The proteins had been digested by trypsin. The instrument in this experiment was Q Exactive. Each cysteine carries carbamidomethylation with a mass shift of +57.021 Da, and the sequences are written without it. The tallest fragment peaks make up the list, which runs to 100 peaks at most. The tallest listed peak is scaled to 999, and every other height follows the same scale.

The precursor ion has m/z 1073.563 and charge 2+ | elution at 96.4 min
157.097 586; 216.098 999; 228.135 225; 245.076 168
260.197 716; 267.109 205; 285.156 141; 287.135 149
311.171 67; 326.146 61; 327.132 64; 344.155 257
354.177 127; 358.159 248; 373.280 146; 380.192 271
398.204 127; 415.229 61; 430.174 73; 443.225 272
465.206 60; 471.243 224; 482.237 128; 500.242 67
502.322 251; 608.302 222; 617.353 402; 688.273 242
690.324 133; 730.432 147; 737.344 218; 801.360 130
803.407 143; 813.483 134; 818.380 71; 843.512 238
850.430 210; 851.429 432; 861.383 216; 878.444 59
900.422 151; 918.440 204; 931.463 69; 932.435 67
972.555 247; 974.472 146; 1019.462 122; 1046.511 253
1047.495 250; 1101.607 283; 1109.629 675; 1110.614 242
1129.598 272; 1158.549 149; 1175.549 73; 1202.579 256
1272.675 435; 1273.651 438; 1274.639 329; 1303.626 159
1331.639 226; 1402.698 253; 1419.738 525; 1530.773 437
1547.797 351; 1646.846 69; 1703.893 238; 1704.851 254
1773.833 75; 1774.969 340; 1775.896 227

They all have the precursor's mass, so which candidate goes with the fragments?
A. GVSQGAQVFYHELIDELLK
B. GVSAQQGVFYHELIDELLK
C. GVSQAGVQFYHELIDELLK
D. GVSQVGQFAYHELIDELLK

Result: C, GVSQAGVQFYHELIDELLK.

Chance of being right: 99%
Ions assigned:
* 157.10 = b2
* 216.10 = int(SQ)
* 228.14 = int(VQ)
* 245.08 = int(DE)
* 260.20 = y2
* 267.11 = int(HE)
* 285.16 = int(GVQ)
* 287.14 = int(SQA)
* 344.16 = int(SQAG)
* 354.18 = b4-H2O
* 358.16 = int(IDE)
* 373.28 = y3
* 380.19 = int(HEL)
* 415.23 = a5
* 443.23 = b5
* 471.24 = int(ELID)
* 482.24 = b6-H2O
* 500.24 = b6
* 502.32 = y4
* 617.35 = y5
* 730.43 = y6
* 843.51 = y7
* 972.56 = y8
* 1109.63 = y9
* 1272.68 = y10
* 1303.63 = b12
* 1402.70 = y11-NH3
* 1419.74 = y11
* 1530.77 = y12-NH3
* 1547.80 = y12
* 1646.85 = y13
* 1703.89 = y14
* 1773.83 = b16
* 1774.97 = y15